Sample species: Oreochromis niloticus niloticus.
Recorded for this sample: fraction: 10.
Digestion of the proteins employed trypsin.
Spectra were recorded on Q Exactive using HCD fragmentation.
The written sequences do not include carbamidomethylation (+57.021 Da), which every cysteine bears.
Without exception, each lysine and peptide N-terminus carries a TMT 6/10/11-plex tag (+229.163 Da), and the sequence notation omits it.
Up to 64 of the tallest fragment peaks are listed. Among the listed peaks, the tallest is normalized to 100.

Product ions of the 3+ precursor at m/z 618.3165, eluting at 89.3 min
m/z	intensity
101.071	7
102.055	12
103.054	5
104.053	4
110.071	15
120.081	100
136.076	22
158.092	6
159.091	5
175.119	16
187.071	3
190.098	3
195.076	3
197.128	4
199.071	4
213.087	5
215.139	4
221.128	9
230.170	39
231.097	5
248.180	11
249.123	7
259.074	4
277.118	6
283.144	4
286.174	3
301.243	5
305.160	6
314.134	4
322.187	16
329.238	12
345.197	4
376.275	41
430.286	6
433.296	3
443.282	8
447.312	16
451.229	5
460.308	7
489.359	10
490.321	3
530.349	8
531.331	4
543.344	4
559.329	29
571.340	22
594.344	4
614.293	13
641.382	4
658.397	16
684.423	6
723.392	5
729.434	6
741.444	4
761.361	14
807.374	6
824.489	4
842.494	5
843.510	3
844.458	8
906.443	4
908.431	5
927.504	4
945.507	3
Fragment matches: immonium E at 102.06; immonium F at 120.08; immonium Y at 136.08; y1-NH3+ at 158.09; y1+ at 175.12; int AD at 187.07; int TE-H2O at 213.09; int TF-CO at 221.13; cleaved tag at 230.17; int TE at 231.10; int TF at 249.12; int EF at 277.12; a1+ at 301.24; y2-NH3+ at 305.16; y2+ at 322.19; b1+ at 329.24; b2+ at 430.29; y3+ at 451.23; a3+ at 531.33; b3+ at 559.33; y4+ at 614.29; b4+ at 658.40; b5+ at 729.43; y5+ at 761.36; b6+ at 844.46; y6+ at 908.43; b7-H2O+ at 927.50; b7+ at 945.51
Matches:
1. VTEVADTFFYEFR | high
Elemental formula: C85[13C]4H126N17[15N]O25
From protein: Thymocyte selection associated family member 2 (THEMIS2, I3KH00)
Position in protein: 516-528
Precursor neutral mass: 1851.928 Da
Order taken from the database: none